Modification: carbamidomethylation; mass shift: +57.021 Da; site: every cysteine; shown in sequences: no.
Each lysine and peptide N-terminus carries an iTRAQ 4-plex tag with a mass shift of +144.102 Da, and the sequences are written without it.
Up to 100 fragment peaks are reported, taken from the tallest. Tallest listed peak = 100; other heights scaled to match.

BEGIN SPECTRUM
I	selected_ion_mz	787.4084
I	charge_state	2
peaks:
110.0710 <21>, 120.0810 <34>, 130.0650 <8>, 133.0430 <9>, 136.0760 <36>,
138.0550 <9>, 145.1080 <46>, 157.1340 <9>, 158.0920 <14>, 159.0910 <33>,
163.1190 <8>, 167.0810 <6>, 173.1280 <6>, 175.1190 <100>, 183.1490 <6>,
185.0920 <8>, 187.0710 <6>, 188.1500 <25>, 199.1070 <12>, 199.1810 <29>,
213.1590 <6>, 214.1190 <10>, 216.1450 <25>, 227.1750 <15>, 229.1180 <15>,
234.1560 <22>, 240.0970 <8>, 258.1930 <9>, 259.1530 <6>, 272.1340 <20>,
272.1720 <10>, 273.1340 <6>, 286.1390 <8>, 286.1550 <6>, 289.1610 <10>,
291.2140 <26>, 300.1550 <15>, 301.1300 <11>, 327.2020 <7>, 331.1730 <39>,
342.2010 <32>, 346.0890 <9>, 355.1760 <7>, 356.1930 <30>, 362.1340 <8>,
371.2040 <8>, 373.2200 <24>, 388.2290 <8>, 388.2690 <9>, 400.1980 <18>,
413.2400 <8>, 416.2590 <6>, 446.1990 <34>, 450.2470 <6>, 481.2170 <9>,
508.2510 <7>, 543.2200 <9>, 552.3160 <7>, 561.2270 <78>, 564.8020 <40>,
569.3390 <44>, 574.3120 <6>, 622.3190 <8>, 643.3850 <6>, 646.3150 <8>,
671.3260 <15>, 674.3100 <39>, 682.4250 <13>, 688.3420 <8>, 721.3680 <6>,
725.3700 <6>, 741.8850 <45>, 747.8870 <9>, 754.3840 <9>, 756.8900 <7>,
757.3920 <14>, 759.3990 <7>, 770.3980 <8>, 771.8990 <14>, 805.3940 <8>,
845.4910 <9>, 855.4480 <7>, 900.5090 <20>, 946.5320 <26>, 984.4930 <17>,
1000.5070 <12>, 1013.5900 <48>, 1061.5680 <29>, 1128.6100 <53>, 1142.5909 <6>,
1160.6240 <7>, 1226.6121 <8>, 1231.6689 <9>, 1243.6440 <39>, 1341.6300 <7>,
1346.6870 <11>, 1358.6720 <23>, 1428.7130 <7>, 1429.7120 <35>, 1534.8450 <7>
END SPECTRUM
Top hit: AN(+0.98)DDIIVNWVNR, 0.99
Molecular formula: C66[13C]3H108N19[15N]O22; Calculated mass: 1572.8018 Da; Precursor mass error: +0.3 ppm; Backbone bonds with an ion: 10 of 11; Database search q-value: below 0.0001; From protein: Plastin-3 (Pls3, Q99K51); Residues: 519-530; Observed mass: 1572.802 Da; Stretches of unproven order: I6-V7
Peaks accounted for: 145.1080 cleaved tag; 158.0920 y1-NH3; 159.0910 W immonium; 175.1190 y1; 188.1500 a1; 199.1810 internal II-CO; 213.1590 internal IV; 214.1190 internal VN; 216.1450 b1; 227.1750 internal II; 229.1180 internal DI; 272.1340 y2-NH3; 273.1340 internal NW-CO; 286.1550 internal WV; 289.1610 y2; 301.1300 internal NW; 327.2020 internal IVN; 331.1730 b2; 342.2010 internal DII; 346.0890 internal N(+0.98)DD; 371.2040 y3-NH3; 388.2290 y3; 400.1980 internal VNW; 446.1990 b3; 543.2200 b4-H2O; 561.2270 b4; 564.8020 y9 2+; 574.3120 y4; 622.3190 y10 2+; 646.3150 a5; 671.3260 y5-NH3; 674.3100 b5; 688.3420 y5; 770.3980 y6-NH3; 900.5090 y7; 1000.5070 b8; 1013.5900 y8; 1128.6100 y9; 1226.6121 y10-NH3; 1243.6440 y10; 1341.6300 y11-NH3; 1358.6720 y11

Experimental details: In terms of species, the sample is from Mus musculus. Proteins were cut into peptides with trypsin. The instrument in this experiment was Q Exactive.